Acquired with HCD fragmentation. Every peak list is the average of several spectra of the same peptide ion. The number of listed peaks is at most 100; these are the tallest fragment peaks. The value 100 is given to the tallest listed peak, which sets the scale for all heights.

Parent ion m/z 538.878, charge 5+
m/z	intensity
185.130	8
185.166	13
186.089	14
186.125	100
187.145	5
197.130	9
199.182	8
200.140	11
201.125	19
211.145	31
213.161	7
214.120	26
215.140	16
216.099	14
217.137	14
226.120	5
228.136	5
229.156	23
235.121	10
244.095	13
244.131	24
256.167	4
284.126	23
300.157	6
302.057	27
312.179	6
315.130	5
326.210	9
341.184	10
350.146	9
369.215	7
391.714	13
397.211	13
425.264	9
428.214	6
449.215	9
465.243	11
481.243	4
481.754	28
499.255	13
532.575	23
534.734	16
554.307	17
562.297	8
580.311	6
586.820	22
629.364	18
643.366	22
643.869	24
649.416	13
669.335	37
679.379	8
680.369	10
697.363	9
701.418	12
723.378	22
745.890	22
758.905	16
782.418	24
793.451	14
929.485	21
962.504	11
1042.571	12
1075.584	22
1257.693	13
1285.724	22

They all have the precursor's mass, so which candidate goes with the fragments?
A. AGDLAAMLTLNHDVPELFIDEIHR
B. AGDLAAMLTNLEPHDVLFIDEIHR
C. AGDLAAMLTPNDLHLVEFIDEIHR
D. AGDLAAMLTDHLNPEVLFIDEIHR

B, peptide AGDLAAMLTNLEPHDVLFIDEIHR. Totals of matched b and y ions: 12 for A, 14 for B, 11 for C and 12 for D.

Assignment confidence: 99%
Identified fragments:
216.099 a3
244.095 b3
256.167 internal LAA
300.157 internal DLA
312.179 y2
350.146 internal PHD
391.714 y6^2
425.264 y3
428.214 b5
449.215 internal PHDV
465.243 y7^2
481.243 b6-H2O
499.255 b6
554.307 y4
562.297 internal PHDVL
669.335 y5
697.363 y11^2
745.890 y12^2
782.418 y6
929.485 y7
1042.571 y8